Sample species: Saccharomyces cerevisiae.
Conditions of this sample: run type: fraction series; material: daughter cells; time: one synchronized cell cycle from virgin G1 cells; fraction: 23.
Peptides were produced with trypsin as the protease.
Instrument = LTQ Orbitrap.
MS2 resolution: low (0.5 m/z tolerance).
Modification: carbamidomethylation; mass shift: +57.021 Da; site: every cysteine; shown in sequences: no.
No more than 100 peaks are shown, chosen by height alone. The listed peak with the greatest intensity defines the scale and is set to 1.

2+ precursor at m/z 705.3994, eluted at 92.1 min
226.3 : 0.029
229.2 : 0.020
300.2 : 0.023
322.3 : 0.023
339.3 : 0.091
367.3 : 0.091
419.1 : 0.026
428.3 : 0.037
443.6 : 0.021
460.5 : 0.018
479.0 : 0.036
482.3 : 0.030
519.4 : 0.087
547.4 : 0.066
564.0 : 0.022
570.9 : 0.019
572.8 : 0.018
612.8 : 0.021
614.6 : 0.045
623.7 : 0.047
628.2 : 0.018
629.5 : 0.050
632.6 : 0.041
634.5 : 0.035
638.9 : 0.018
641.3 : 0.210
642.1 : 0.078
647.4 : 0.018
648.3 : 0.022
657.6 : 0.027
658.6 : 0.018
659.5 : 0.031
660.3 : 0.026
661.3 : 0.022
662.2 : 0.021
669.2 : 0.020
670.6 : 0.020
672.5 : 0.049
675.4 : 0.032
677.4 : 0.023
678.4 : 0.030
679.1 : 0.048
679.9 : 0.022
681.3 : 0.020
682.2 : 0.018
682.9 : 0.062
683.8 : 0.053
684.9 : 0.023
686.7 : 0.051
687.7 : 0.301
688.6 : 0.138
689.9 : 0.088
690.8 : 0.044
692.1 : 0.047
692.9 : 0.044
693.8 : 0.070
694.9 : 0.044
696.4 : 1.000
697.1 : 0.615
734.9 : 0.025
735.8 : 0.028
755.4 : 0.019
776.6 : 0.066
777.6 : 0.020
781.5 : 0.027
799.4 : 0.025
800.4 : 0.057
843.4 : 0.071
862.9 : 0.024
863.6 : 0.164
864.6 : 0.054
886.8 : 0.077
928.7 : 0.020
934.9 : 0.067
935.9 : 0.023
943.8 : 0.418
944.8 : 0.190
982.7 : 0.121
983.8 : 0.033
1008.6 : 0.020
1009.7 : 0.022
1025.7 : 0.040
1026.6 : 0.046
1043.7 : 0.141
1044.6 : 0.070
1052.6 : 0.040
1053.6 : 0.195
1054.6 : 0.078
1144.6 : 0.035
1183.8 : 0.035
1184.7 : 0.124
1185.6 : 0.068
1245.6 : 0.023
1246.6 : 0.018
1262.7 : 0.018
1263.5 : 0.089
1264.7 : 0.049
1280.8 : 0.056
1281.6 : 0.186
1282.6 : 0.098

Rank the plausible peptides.
K[+6.0201]PMALSFFDTLK[+6.0201]
Reliability: fairly confident, 95%
Lower-ranked matches: none close

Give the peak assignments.
* 696.4 = p-H2O 2+
* 863.6 = y7
* 1043.7 = b9
* 367.3 = y3
* 519.4 = a5
* 1044.6 = b9 isotope
* 547.4 = b5
* 776.6 = y6
* 864.6 = y7 isotope
* 1026.6 = b9-NH3
* 1025.7 = b9-H2O
* 1144.6 = b10
* 634.5 = b6
* 482.3 = y4
* 781.5 = b7
* 777.6 = y6 isotope